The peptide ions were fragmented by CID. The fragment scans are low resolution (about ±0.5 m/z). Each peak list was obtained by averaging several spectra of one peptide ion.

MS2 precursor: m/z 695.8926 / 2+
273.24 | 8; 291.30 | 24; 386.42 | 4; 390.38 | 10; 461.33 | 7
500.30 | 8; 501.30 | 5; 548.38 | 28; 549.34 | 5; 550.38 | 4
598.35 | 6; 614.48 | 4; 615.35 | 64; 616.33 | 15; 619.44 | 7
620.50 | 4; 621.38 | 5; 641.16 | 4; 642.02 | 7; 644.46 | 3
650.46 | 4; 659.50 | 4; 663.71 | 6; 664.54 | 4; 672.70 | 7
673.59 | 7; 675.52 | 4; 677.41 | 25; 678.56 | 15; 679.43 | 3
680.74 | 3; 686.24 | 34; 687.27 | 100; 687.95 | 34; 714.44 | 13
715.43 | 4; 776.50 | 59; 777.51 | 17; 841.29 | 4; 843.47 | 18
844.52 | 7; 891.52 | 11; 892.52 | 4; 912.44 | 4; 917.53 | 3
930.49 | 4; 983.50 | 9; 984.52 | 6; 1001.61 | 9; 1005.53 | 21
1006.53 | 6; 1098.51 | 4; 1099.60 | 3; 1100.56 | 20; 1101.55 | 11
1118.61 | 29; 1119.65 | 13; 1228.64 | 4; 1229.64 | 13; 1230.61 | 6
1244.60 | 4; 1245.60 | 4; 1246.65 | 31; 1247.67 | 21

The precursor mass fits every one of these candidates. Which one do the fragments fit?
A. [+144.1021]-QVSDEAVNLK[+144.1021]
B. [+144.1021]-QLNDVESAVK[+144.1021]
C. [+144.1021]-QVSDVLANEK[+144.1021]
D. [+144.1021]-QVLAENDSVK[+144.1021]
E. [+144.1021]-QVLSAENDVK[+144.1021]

(B)
Matched ions (b and y): 5 for A, 18 for B, 5 for C, 6 for D and 7 for E.

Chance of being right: 99%
Annotated peaks:
precursor-H2O++	687.27
b4+	615.35
y6+	776.50
y9+	1118.61
y4+	548.38
y5+	677.41
y1+	291.30
y8+	1005.53
b9+	1100.56
b6+	843.47
y6+ iso1	777.51
b4+ iso1	616.33
b5+	714.44
y9+ iso1	1119.65
b9+ iso1	1101.55
y7+	891.52
y2+	390.38
b8+	1001.61
b8-H2O+	983.50
b3+	500.30
y3+	461.33
b6+ iso1	844.52
b4-NH3+	598.35
y8+ iso1	1006.53
y4+ iso1	549.34
b7+	930.49
b5+ iso1	715.43
y5-H2O+	659.50
y7+ iso1	892.52
b2+	386.42
b7-H2O+	912.44